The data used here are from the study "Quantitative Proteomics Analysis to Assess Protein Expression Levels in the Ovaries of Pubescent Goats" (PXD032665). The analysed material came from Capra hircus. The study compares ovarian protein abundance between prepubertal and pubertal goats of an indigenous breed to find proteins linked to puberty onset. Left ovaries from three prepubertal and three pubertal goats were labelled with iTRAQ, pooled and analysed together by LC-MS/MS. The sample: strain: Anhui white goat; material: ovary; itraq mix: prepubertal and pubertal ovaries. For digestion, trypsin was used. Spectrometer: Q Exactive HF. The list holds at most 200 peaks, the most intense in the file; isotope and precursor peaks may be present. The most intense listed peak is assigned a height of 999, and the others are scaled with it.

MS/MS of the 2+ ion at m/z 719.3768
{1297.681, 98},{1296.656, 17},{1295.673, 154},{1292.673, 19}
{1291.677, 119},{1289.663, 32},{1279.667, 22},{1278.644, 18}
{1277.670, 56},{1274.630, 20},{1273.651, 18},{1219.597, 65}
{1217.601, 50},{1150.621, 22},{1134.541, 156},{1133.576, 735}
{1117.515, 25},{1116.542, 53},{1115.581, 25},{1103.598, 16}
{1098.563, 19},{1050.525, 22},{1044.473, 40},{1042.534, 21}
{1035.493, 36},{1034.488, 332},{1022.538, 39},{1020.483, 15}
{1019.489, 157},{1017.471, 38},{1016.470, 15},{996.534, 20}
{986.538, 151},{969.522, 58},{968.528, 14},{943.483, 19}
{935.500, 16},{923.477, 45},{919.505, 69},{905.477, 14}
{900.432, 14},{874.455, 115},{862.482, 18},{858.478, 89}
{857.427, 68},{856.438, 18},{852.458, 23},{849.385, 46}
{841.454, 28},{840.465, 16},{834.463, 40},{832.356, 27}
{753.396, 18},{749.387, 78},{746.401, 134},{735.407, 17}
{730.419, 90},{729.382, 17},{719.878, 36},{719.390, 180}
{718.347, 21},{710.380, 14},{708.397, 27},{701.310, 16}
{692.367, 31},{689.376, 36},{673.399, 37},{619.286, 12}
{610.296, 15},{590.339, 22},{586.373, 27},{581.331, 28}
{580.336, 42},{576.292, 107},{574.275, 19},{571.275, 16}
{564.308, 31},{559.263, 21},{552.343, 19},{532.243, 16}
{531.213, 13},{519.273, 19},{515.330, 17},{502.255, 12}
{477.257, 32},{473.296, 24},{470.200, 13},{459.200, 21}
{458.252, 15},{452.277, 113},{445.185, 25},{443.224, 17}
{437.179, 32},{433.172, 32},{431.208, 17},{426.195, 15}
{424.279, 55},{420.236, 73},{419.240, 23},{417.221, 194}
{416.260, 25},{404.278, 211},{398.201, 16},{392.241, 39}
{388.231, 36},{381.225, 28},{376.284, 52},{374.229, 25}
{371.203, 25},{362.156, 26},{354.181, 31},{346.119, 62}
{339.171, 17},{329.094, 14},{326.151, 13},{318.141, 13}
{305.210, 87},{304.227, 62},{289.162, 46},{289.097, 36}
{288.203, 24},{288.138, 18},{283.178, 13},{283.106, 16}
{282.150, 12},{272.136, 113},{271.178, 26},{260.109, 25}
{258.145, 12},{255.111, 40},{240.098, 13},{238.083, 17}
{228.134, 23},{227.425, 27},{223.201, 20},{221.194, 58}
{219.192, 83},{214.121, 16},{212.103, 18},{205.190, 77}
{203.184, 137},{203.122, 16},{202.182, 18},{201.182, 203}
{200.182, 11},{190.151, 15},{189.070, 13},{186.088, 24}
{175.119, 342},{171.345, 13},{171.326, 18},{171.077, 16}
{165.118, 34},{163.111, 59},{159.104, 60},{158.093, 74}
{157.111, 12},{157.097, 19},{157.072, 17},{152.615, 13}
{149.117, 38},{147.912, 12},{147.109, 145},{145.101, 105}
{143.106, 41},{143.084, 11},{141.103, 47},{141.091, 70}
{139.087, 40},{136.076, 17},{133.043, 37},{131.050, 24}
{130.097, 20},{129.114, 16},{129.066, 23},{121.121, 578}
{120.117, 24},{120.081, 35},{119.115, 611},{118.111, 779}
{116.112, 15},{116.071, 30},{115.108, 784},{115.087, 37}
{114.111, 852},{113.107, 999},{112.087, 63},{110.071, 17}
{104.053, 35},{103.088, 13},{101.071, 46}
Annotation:
| m/z | ion |
|---|---|
| 101.071 | imm(Q) |
| 104.053 | imm(M) |
| 112.087 | imm(R-NH3) |
| 113.107 | reporter |
| 114.111 | reporter |
| 115.108 | reporter |
| 116.112 | reporter |
| 118.111 | reporter |
| 119.115 | reporter |
| 120.117 | reporter |
| 121.121 | reporter |
| 129.114 | imm(R) |
| 133.043 | imm(C(cam)) |
| 158.093 | y1-NH3 |
| 175.119 | y1 |
| 228.134 | internal GIG |
| 272.136 | y2-NH3 |
| 288.138 | internal GMV |
| 289.162 | y2 |
| 305.210 | cleaved tag |
| 346.119 | internal C(cam)QG |
| 371.203 | y3-NH3 |
| 376.284 | a1 |
| 388.231 | y3 |
| 404.278 | b1 |
| 459.200 | internal C(cam)QGI |
| 519.273 | y4 |
| 559.263 | y5-NH3 |
| 564.308 | b2 |
| 576.292 | y5 |
| 689.376 | y6 |
| 692.367 | b3 |
| 710.380 | p-H2O^2 |
| 729.382 | y7-NH3 |
| 746.401 | y7 |
| 749.387 | b4 |
| 857.427 | y8-NH3 |
| 862.482 | b5 |
| 874.455 | y8 |
| 919.505 | b6 |
| 1017.471 | y9-NH3 |
| 1022.538 | a7 |
| 1034.488 | y9 |
| 1035.493 | y9 M+1 |
| 1050.525 | b7 |
Leading candidate: (itraq8)-VC(cam)QGIGMVNR, 0.99
PTMs: an iTRAQ 8-plex tag on the N-terminus and carbamidomethylation on C2
Calculated monoisotopic mass: 1436.7535 Da
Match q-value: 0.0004
Observed mass: 1436.739 Da